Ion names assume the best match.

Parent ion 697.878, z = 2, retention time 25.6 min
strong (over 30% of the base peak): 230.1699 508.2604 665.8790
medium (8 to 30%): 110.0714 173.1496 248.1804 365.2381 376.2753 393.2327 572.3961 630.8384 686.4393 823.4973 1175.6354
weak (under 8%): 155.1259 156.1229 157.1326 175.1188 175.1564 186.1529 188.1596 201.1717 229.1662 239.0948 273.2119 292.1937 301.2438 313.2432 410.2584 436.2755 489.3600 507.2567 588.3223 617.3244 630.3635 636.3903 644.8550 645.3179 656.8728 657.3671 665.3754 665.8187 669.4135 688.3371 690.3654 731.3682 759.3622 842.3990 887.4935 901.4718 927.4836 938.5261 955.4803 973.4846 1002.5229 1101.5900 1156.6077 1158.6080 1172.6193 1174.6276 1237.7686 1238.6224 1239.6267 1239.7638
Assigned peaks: 110.0714 is H immonium, 230.1699 is tag ion, 365.2381 is a1, 376.2753 is y1, 393.2327 is b1, 489.3600 is y2, 508.2604 is b2, 572.3961 is y3-CH4SO, 617.3244 is a3, 636.3903 is y3, 645.3179 is b3, 665.8790 is prec-CH4SO++, 686.4393 is y4-CH4SO, 731.3682 is a4, 759.3622 is b4, 823.4973 is y5-CH4SO, 842.3990 is b5-CH4SO, 887.4935 is y5, 938.5261 is y6-CH4SO, 955.4803 is b6-CH4SO, 1002.5229 is y6
Likeliest peptide: [+229.1629]-YDHNM[+15.9949]LK[+229.1629]
Posterior probability: 0.99
Mods: a TMT 6/10/11-plex tag on the N-terminus, oxidation on M5 and a TMT 6/10/11-plex tag on K7; Elemental formula: C56[13C]8H101N13[15N]2O17S; Share of listed intensity explained: 65%; Bond coverage: 6 of 6; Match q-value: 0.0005; Precursor neutral mass: 1393.741 Da; Order not fixed by the main ion series: none

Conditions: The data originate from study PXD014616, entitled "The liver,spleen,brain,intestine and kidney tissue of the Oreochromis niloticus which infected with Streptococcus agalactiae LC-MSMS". The sample was obtained from Oreochromis niloticus niloticus. The sample: fraction: 10. The digesting enzyme was trypsin. Instrument: Q Exactive, HCD.